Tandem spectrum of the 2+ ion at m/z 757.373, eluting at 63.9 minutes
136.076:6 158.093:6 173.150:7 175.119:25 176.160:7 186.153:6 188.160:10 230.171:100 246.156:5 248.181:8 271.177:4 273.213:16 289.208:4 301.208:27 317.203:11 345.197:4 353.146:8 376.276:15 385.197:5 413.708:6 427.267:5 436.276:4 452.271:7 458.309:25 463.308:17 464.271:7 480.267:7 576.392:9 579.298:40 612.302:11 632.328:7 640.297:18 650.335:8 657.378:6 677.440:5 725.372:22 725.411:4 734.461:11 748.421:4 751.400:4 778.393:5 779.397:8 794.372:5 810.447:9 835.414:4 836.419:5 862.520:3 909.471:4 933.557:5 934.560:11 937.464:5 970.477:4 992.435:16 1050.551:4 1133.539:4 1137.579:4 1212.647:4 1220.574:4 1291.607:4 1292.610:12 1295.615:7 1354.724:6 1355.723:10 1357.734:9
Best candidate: (tmt)-SYC(cam)PGM(ox)DVALR
Probability correct: 85%
Not ruled out: (tmt)-SYC(cam)P(ox)GMDVALR (15%)
Positional isomers that this scan does not fully resolve.
Mods: a TMT 6/10/11-plex tag on the N-terminus, carbamidomethylation on C3 and oxidation on M6; Calculated monoisotopic mass: 1512.7268 Da; Explained intensity: 43%; Cleavages seen: 6 of 10; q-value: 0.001; Organism: Mus musculus; Precursor neutral mass: 1512.731 Da
What each peak is for the leading candidate: 230.171 = cleaved tag; 175.119 = y1; 458.309 = y4; 725.372 = precursor-CH4SO²⁺; 640.297 = b3; 992.435 = b7-CH4SO; 612.302 = a3; 317.203 = b1; 810.447 = y8-CH4SO; 452.271 = a2; 480.267 = b2; 136.076 = imm. Y; 158.093 = y1-NH3; 794.372 = b5; 289.208 = a1; 1133.539 = y10-CH4SO; 970.477 = y9-CH4SO; 271.177 = y2-NH3

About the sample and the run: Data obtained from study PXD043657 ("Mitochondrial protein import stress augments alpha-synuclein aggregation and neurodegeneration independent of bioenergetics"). The sample analysed here came from Mus musculus. Enzyme used for proteolysis: trypsin. Instrument | Orbitrap Fusion Lumos.